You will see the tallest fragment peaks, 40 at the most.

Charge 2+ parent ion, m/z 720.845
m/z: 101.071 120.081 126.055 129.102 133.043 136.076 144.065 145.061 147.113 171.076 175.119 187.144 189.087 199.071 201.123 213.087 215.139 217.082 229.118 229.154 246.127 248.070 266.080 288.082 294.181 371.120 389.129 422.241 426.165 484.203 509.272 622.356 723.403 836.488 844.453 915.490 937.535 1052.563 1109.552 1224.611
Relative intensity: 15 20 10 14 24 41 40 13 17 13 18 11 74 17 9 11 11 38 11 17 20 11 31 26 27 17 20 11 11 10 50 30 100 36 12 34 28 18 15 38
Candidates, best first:
1. DTN(deam)GDTITLSQFK (prob. 0.98)
Calculated monoisotopic mass: 1439.6780 Da; Backbone bonds with an ion: 10 of 12; Observed mass: 1439.675 Da; Residues the ladder does not order: D1-T2, N3-G4
Annotated peaks: 101.071 immonium Q; 120.081 immonium F; 129.102 y1-H2O; 147.113 y1; 187.144 int TI-CO; 189.087 a2; 199.071 b2-H2O; 201.123 int LS; 215.139 int TI; 217.082 b2; 288.082 int N(deam)GD; 294.181 y2; 371.120 b4-H2O; 389.129 b4; 422.241 y3; 509.272 y4; 622.356 y5; 723.403 y6; 836.488 y7; 937.535 y8; 1052.563 y9; 1224.611 y11

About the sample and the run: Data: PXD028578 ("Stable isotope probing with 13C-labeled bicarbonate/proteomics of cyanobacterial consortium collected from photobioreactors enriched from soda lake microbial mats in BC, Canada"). Sample organism: Phormidium sp. OSCR. Cell pellets lysed in SDT buffer with bead beating and heating; FASP tryptic digestion; nanoLC on 50 cm PepMap C18 column, 260 min gradient, Q Exactive Plus Orbitrap; 13C/12C of peptides by Calis-p. Recorded for this sample: material: cell pellet; treatment: 13C-bicarbonate (2% 13C); setting: stirred photobioreactor, 16:8 h light:dark. Proteolysis was carried out with trypsin. Tandem mass spectra were obtained by HCD.